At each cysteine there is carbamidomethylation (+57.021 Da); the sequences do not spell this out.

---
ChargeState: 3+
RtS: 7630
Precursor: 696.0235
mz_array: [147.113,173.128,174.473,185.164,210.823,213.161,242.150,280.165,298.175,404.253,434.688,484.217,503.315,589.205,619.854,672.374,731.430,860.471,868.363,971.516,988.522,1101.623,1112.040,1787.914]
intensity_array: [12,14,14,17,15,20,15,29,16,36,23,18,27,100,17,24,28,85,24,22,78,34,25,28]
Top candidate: QCNDAPISVLQEDIVGSLK (very likely)
Formula: C88H148N24O32S
Error: +3.6 ppm
Intensity explained: 75%
Bonds covered: 8 of 18
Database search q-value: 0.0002
Species: Mus musculus
Neutral mass: 2085.049 Da
Order not shown by the fragments: Q1-A5, P6-V9, D13-I14, G16-L18
Peak labels: b(5) 589.205 | y(8) 860.471 | y(9) 988.522 | y(4) 404.253 | y(10) 1101.623 | internal-PIS-H2O 280.165 | y(7) 731.430 | y(5) 503.315 | b(8)-H2O 868.363 | y(9)-NH3 971.516 | internal-VL 213.161 | internal-VL-CO 185.164 | internal-PIS 298.175 | internal-LQ 242.150 | y(1) 147.113

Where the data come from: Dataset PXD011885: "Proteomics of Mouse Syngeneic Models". The analysed material came from Mus musculus. The sample: strain: EMT6; tumor type: breast cancer; extract: membrane-enriched fraction. The enzyme used for digestion was trypsin. Instrument: Q Exactive (fragmentation by HCD).